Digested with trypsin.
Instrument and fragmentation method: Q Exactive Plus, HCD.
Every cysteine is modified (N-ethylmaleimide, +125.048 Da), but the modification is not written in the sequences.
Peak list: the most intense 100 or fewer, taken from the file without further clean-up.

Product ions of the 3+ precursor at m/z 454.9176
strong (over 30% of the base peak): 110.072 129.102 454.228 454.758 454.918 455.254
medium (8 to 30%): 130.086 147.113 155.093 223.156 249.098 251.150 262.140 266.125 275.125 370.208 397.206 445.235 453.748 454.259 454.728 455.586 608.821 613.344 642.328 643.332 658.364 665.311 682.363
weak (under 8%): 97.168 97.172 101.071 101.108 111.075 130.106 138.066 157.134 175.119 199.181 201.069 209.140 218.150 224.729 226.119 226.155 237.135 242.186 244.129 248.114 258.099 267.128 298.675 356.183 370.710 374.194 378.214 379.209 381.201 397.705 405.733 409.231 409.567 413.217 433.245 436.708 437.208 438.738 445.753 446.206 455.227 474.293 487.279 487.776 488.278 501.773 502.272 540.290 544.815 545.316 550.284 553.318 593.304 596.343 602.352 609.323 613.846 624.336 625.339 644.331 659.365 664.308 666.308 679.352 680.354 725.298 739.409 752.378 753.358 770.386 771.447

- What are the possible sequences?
  HHVLHHQLVDK
ID confidence: 99%
Runners-up: none found

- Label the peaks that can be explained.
  Imm-H (110.07); y1-H2O (129.10); precursor+++ (454.92); precursor+++ M+1 (455.25); y1 (147.11); int HQ (266.13); y6++ (370.21); y1-NH3 (130.09); int LH (251.15); b2 (275.13); b7++ (445.24); precursor+++ M+2 (455.59); y10++ (613.34); int LH-CO (223.16); y2 (262.14); b10++ (608.82); b8++ (501.77); y10+++ (409.23); y1-H2O M+1 (130.11); y9++ (544.82); b4 (487.28); b2++ (138.07); b5 (624.34); y5 (602.35); y6++ M+1 (370.71); y7++ (438.74); Imm-H M+1 (111.08); b10++ M+1 (609.32); int HV-CO (209.14); b8++ M+1 (502.27); int HV (237.14); y9++ M+1 (545.32); y10++ M+1 (613.85); y4 (474.29); y10+++ M+1 (409.57); y6 (739.41); a5 (596.34); int HQ M+1 (267.13); Imm-Q (101.07); b4 M+1 (488.28); b5 M+1 (625.34); int HQL (379.21); b3-H2O (356.18); b3 (374.19); b6++ (381.20); Imm-K (101.11); y2-H2O (244.13)